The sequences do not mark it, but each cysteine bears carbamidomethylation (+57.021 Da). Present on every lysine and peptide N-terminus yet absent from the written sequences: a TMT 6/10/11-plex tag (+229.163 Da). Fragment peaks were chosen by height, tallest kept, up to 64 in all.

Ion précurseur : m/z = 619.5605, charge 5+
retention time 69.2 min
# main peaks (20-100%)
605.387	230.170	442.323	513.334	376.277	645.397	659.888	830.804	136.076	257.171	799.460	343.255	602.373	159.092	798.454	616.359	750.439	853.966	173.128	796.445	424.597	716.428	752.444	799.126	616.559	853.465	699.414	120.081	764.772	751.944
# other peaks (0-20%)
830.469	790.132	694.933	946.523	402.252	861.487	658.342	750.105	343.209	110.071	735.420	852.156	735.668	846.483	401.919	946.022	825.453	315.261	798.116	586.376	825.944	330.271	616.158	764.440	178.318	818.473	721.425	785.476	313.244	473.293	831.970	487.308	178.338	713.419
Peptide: IVYPTEKVNCLDKFWHK
Probability: 99%
Elemental formula: C134[13C]16H233N29[15N]4O34S
Monoisotopic mass: 3092.7657 Da
Share of listed intensity explained: 83%
Bond coverage: 16 of 16
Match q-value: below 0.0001
Source protein: LIM and SH3 domain protein 1 (LASP1, Q14847)
Species: Homo sapiens
Precursor neutral mass: 3092.766 Da
Residues the ladder does not order: none
Peaks accounted for: 110.071 -> imm H, 120.081 -> imm F, 136.076 -> imm Y, 159.092 -> imm W, 230.170 -> whole tag, 257.171 -> y2(2+), 315.261 -> a1, 343.255 -> b1, 376.277 -> y1, 401.919 -> y5(3+), 402.252 -> y5(3+)+i, 442.323 -> b2, 473.293 -> internal DK, 487.308 -> internal EK, 513.334 -> y2, 586.376 -> internal EKV, 602.373 -> y5(2+), 605.387 -> b3, 616.158 -> precursor-17(5+), 616.359 -> precursor-17(5+)+i, 616.559 -> precursor-17(5+)+2i, 645.397 -> b7(2+), 659.888 -> y6(2+), 694.933 -> b8(2+), 699.414 -> y3, 716.428 -> y7(2+), 721.425 -> y11(3+), 750.105 -> b13(3+), 750.439 -> b13(3+)+i, 764.440 -> y12(3+), 764.772 -> y12(3+)+i, 785.476 -> b5-18, 796.445 -> y8(2+), 798.116 -> y13(3+), 798.454 -> y13(3+)+i, 799.126 -> b14(3+), 799.460 -> b14(3+)+i, 830.469 -> y14(3+), 830.804 -> y14(3+)+i, 831.970 -> b10(2+), 846.483 -> y4, 853.465 -> y9(2+), 853.966 -> y9(2+)+i, 946.022 -> b12(2+), 946.523 -> b12(2+)+i

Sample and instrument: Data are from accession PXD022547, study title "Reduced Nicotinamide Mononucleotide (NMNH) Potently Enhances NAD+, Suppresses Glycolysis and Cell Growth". Sample from Homo sapiens. Recorded for this sample: material: cultured cells. The digestion used trypsin. Which instrument and fragmentation? Orbitrap Fusion Lumos and HCD.